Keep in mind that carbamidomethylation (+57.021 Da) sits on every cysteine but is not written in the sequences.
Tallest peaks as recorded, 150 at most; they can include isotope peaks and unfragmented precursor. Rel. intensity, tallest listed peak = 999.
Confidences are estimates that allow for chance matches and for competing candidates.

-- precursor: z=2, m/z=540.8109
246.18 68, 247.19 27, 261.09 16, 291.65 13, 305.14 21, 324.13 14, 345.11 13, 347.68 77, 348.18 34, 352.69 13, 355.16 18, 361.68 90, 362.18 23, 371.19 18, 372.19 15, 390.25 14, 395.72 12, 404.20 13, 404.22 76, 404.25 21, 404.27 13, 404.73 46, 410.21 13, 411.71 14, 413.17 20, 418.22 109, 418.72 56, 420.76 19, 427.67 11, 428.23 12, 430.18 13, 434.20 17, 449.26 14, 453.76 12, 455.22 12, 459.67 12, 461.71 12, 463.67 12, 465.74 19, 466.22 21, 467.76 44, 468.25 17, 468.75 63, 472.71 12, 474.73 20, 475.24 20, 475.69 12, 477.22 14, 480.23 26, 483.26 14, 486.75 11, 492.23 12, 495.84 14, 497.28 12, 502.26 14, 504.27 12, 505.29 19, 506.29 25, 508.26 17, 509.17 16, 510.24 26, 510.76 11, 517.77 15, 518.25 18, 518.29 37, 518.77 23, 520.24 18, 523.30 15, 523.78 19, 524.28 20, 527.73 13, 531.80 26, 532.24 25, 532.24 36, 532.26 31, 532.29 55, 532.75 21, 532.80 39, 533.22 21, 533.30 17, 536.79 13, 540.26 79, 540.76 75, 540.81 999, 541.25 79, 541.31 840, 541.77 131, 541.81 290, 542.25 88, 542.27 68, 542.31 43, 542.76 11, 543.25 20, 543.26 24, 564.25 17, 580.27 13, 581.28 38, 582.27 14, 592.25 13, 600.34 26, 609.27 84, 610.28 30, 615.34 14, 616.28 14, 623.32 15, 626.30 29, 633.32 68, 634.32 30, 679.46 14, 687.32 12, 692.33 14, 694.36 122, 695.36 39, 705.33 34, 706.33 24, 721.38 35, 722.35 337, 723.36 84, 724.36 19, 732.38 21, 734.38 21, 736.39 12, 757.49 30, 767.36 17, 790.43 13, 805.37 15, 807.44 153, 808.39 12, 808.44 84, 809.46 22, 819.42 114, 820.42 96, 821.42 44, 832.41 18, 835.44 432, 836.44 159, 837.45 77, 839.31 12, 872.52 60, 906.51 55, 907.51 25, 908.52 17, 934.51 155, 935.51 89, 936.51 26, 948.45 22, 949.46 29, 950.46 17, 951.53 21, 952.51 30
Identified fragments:
y2 +VK	246.18
y6	757.49
y7 +D	872.52
y8 2+ +H	505.29
b3 +AHD	324.13
b4 +R	480.23
b5 +E	609.27
b5 2+	305.14
b6 +L	722.35
b6 2+	361.68
b7 +I	835.44
b7 2+	418.22
b8 +V	934.51
b8 2+	467.76
b5-NH3	592.25
b6-NH3	705.33
a5	581.28
a6	694.36
a7	807.44
a8	906.51
p-H2O 2+	531.80
p-NH3 2+	532.29
p 2+	540.81
y2 M+1	247.19
b6 2+ M+1	362.18
b7 2+ M+1	418.72
p-NH3 2+ M+1	532.80
p-NH3 2+ M+2	533.30
p 2+ M+1	541.31
p 2+ M+2	541.81
p 2+ M+3	542.31
b5 M+1	610.28
a6 M+1	695.36
b6-NH3 M+1	706.33
b6 M+1	723.36
b6 M+2	724.36
a7 M+1	808.44
b7 M+1	836.44
b7 M+2	837.45
a8 M+1	907.51
a8 M+2	908.52
b8 M+1	935.51
b8 M+2	936.51
Peptide call: AHDRELIVK (prob. 99%)
Mods: none; Formula: C47H81N15O14; Calculated mass: 1079.6087 Da; Intensity explained: 65%; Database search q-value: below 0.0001; Measured neutral mass: 1079.607 Da

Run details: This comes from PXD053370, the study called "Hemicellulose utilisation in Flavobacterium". The material is from Flavobacterium sp. F52. Experimental condition: strain: DSM2064 (UW101); material: whole cells; medium: minimal A medium with xyloglucan. The digestion used trypsin. Which instrument? Orbitrap Fusion.